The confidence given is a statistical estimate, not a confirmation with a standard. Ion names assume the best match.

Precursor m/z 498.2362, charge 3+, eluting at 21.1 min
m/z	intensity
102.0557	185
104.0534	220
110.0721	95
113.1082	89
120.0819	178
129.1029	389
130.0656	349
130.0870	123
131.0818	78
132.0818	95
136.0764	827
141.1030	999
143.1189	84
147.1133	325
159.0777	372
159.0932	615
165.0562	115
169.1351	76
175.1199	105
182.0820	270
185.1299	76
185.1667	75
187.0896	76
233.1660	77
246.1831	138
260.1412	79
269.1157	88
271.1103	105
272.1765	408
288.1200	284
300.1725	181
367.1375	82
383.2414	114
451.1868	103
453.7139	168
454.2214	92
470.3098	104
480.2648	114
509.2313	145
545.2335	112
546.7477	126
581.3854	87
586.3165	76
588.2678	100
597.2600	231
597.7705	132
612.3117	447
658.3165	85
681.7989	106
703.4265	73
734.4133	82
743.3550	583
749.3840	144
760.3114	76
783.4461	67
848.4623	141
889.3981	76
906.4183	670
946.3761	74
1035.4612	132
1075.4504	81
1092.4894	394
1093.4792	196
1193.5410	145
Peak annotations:
- y1, 147.1133
- y2, 246.1831
- y3, 383.2414
- y5, 612.3117
- y6, 743.3550
- y7, 906.4183
- y7(2+), 453.7139
- y8, 1035.4612
- y9, 1092.4894
- y9(2+), 546.7477
- y10, 1193.5410
- y10(2+), 597.2600
- b2, 300.1725
- y1-18, 129.1029
- y1-17, 130.0870
- y4-17, 480.2648
- y7-17, 889.3981
- y8-18(2+), 509.2313
- y9-17, 1075.4504
- y10-18(2+), 588.2678
- y11-17(2+), 681.7989
- a2, 272.1765
- int TG-28, 131.0818
- int TG, 159.0777
- int TGE, 288.1200
- int DNH, 367.1375
- int TGEY, 451.1868
- immonium E, 102.0557
- immonium M, 104.0534
- immonium H, 110.0721
- immonium Y, 136.0764
- immonium W, 159.0932
Sequence: IWTGEYMDNHVK (secure)
Formula: C67H97N17O20S | Backbone bonds with an ion: 9 of 11 | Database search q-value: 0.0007 | Source protein: TRAP-type C4-dicarboxylate transport system, substrate-binding protein (SAMN02745219_00230, A0A1M6APT6) | Position in protein: 277-288 | Precursor neutral mass: 1491.687 Da | Order not fixed by the main ion series: I1-W2, D8-N9

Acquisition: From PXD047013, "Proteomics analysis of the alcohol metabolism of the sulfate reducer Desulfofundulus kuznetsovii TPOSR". organism=Desulfofundulus sp. TPOSR. The sample: strain: TPOSR (DSM 110707); genome: GCF_011393055.1; material: cells; treatment: methanol (20 mM) as electron donor; time: mid-exponential phase. Digestion of the proteins employed trypsin. The spectra come from Orbitrap Exploris 480, and fragmentation was by HCD.